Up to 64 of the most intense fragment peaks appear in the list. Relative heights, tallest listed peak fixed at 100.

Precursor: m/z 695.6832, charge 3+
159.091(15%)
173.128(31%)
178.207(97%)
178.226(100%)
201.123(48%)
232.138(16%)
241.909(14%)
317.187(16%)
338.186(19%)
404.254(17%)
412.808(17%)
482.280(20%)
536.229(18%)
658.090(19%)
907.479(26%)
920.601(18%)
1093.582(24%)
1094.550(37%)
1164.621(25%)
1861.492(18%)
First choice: SLVTWGNYAWVYYHLGR (probable)
Calculated mass: 2084.0268 Da | Backbone bonds with an ion: 4 of 16 | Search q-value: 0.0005 | From protein: Interferon-induced protein with tetratricopeptide repeats 3 (IFIT3, O14879)
Labelled peaks: 159.091 is Imm-W, 173.128 is a_2, 201.123 is b_2, 232.138 is y_2, 482.280 is y_4, 907.479 is y_7

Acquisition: Material from Homo sapiens was analysed. Experimental condition: strain: HEK293T; material: cells; genotype: mysterin wild type overexpression; extract: K-ε-GG ubiquitin remnant peptide enrichment. Digest: trypsin. For these measurements the instrument was Orbitrap Fusion Lumos and fragmentation was done by HCD.